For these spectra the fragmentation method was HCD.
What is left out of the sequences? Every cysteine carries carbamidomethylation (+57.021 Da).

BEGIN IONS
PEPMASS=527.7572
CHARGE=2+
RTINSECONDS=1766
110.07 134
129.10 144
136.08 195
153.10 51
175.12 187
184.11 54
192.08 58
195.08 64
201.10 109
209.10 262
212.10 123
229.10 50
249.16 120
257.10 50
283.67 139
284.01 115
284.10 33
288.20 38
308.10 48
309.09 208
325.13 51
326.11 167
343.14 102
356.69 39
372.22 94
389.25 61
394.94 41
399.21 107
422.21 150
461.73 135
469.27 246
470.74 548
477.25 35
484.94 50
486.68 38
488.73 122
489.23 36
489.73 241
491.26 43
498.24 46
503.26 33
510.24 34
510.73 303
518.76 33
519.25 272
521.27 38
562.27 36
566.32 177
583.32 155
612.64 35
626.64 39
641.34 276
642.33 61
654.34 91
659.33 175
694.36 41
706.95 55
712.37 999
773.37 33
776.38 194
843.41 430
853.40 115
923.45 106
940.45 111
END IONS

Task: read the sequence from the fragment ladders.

In neutral form, the 2+ precursor at m/z 527.7572 has a mass of 1053.500 Da.

For the y series, read from the C-terminus and start from water plus a proton (19.018):
y1 175.12: +156.10 = R
y2 288.20: +113.08 = L/I
y3 389.25: +101.05 = T
y5 641.34: +252.09 = a gap that could be D + H
y6 712.37: +71.03 = A
y7 843.41: +131.04 = M
y8 940.45: +97.04 = P
Between the last y ion and the whole peptide (MH+): 114.06 = N

b ions read from the N-terminal end; the starting point is a proton (1.007):
b2 212.10: +211.09 = a gap that could be N + P
b3 343.14: +131.04 = M

These steps get as far as NPMA<gap 252.09>TLR, leaving the gaps open. Mass does not tell L from I, so L stands for either.

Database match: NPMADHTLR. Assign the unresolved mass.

DH accounts for the 252.09 gap (calc. 252.086).
Total: 1053.503 Da calculated, 1053.500 Da from the precursor.

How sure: secure, 99%
What each peak is: y6 712.37, y8++ 470.74, y7 843.41, y5 641.34, parent-NH3++ 519.25, y1 175.12, b3-NH3 326.11, y7++ 422.21, y8-H2O++ 461.73, immonium H 110.07, b2 212.10, y8 940.45, internal PM-CO 201.10, y8-NH3 923.45, b3 343.14, y3-NH3 372.22, b2-NH3 195.08, y3 389.25, a2 184.11, b3-H2O 325.13, internal PM 229.10, y6-H2O 694.36, y6++ 356.69, y2 288.20, parent-H2O++ 518.76